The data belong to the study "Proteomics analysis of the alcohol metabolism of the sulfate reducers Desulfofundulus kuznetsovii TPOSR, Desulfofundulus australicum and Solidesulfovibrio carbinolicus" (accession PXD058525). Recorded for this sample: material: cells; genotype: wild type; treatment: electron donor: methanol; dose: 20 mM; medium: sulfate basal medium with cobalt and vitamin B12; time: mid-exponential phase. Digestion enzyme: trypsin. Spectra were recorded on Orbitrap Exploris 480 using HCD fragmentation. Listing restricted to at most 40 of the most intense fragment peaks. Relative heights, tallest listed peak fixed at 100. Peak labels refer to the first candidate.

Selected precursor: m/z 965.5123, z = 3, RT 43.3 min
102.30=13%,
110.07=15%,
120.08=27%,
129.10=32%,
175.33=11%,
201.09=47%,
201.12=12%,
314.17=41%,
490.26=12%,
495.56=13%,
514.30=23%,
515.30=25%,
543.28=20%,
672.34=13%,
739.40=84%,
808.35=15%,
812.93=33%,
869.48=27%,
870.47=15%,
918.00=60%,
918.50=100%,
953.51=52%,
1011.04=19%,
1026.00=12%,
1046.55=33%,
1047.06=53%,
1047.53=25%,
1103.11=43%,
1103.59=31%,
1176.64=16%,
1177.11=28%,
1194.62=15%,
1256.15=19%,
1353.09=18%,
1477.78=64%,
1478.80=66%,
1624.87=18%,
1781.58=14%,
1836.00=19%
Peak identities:
514.30: y4
869.48: y8
1194.62: y11 +SHT
1477.78: y14 +PVS
739.40: y14^2+
1624.87: y15 +F
812.93: y15^2+
918.00: y17^2+ +PI
953.51: y18^2+ +A
1011.04: y19^2+ +D
1046.55: y20^2+ +A
1103.11: y21^2+ +L
1176.64: y22^2+ +F
201.09: b2 +AE
314.17: b3 +L
543.28: b6 +AGT
672.34: b7-H2O
110.07: imm(H)
120.08: imm(F)
918.50: y17^2+ isotope
1478.80: y14 isotope
First choice: AELAGTFLADAPIFPVSSHTGQGLPELR - 0.90
Modifications: none
Formula: C131H204N34O40
Mass error: +6.1 ppm
Bonds covered: 13 of 27
Protein: Selenocysteine-specific elongation factor (selB, A0A4P6HKE7)